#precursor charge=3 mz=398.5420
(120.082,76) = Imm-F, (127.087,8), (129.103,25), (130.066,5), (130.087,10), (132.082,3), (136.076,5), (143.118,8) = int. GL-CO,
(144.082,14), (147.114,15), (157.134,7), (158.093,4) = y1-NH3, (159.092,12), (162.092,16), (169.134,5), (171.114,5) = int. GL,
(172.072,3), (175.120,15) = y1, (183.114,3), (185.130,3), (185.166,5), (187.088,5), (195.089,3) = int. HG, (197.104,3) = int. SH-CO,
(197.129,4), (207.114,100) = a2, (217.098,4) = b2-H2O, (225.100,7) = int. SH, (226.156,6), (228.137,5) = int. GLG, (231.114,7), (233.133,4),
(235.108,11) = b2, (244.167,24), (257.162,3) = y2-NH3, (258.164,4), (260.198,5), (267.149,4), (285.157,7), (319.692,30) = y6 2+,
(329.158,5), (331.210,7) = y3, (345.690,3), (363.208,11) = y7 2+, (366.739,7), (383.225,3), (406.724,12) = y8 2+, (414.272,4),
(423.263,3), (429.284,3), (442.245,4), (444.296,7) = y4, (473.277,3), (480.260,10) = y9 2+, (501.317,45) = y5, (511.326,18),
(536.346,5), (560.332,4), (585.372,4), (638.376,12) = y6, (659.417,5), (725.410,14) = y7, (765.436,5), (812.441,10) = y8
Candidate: SFFSSHGLGVR - near certain, 99%
Modified residues: none | Elemental formula: C54H80N16O15 | Bond coverage: 8 of 10 | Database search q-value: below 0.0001 | Order taken from the database: S1-F2, G9-V10

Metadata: The biological material was derived from Arabidopsis thaliana. Soluble proteins from ground 6 DAS seedlings in HEPES buffer, short SDS-PAGE, in-gel trypsin digestion; nanoLC on a 40 cm C18 column, 60 min gradient, Q Exactive HF DDA (top 30). Sample conditions: strain: Col-0; genotype: wild type; material: seedlings (cotyledons); treatment: none (no lincomycin); time: 6 days after sowing; extract: soluble protein fraction. The digest was prepared with trypsin.